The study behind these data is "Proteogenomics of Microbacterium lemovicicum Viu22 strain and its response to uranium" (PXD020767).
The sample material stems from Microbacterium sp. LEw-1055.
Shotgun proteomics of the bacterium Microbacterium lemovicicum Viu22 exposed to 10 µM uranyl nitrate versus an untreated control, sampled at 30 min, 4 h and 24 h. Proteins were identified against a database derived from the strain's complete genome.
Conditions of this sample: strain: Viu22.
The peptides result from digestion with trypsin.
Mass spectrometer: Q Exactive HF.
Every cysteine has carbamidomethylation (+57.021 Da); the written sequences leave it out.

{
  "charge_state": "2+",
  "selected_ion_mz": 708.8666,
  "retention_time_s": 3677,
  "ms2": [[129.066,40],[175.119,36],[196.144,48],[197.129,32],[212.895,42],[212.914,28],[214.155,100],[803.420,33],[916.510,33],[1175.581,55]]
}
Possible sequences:
1. QIGSDIALMGQQR, 90%
Modifications: none
Chemical formula: C58H101N19O20S
Error: -0.3 ppm
Cleavages seen: 4 of 12
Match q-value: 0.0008
Precursor neutral mass: 1415.719 Da
Order not shown by the fragments: Q1-I2, G3-D5, A7-Q12
Assigned peaks: 175.119 y1, 214.155 a2, 803.420 y7, 916.510 y8, 1175.581 y11